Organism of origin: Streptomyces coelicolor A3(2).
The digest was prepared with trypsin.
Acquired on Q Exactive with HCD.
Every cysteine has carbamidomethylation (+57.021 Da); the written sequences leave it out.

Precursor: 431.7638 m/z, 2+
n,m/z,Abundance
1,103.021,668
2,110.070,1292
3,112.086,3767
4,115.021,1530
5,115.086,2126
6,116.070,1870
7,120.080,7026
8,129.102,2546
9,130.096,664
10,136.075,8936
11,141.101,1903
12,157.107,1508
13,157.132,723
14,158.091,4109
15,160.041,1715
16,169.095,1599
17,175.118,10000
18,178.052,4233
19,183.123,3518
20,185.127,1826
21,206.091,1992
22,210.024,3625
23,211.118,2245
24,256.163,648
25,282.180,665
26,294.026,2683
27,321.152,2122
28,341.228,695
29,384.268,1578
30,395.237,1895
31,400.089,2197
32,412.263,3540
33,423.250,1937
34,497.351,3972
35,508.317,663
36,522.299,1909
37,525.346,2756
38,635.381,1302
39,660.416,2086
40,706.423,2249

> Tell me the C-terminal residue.
It is arginine (R).

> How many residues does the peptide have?
It contains 7 residues.

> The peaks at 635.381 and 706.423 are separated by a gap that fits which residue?
A gap of 71.042 fits alanine (A), residue mass 71.037.

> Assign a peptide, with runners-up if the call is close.
1. RAIAIYR (prob. 99%)

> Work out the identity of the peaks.
112.086  imm. R-NH3
136.075  imm. Y
157.107  y1-H2O
157.132  internal-AI-CO
158.091  y1-NH3
175.118  y1
185.127  internal-AI
211.118  b2-NH3
256.163  internal-AIA
321.152  y2-NH3
341.228  b3
384.268  a4
395.237  b4-NH3
412.263  b4
423.250  p-NH3^2+
497.351  a5
508.317  b5-NH3
522.299  y4
525.346  b5
635.381  y5
706.423  y6

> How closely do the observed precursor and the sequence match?
m/z (calc) = 431.7665; error = -6.3 ppm.

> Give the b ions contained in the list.
b3, b4 and b5.

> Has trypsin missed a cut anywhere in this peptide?
1 missed, following R1.